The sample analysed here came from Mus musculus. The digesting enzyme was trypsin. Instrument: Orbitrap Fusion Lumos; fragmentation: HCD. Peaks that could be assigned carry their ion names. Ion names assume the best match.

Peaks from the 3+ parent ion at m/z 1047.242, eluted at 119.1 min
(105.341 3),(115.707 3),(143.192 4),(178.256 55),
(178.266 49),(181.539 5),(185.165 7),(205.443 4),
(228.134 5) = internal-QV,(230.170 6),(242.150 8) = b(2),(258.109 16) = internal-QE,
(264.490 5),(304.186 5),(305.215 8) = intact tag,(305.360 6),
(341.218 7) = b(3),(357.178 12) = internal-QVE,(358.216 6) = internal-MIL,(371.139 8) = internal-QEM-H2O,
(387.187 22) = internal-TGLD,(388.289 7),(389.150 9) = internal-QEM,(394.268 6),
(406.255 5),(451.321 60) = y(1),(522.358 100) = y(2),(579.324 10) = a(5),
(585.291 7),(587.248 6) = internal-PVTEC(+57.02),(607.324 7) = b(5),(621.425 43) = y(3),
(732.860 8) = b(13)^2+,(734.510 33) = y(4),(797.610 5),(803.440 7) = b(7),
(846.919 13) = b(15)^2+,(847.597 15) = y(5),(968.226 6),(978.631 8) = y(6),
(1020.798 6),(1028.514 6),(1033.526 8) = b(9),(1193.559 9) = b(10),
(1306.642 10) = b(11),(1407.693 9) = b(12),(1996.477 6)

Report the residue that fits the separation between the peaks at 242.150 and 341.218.
The separation is 99.068, consistent with valine (V) at residue mass 99.068.

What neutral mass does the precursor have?
Multiplying (m/z − 1.00728) by 3 gives a neutral mass of 3138.704 Da.

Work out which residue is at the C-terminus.
K = lysine.

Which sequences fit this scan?
LQVEHPVTEC(+57.02)ITGLDLVQEMILVAK(+304.21) - 99%

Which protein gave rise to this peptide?
Propionyl-CoA carboxylase alpha chain, mitochondrial (Pcca, Q91ZA3), residues 350 to 374.

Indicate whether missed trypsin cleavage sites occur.
None were missed.

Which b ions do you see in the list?
b2, b3, b5, b7, b9, b10, b11, b12, b13 and b15.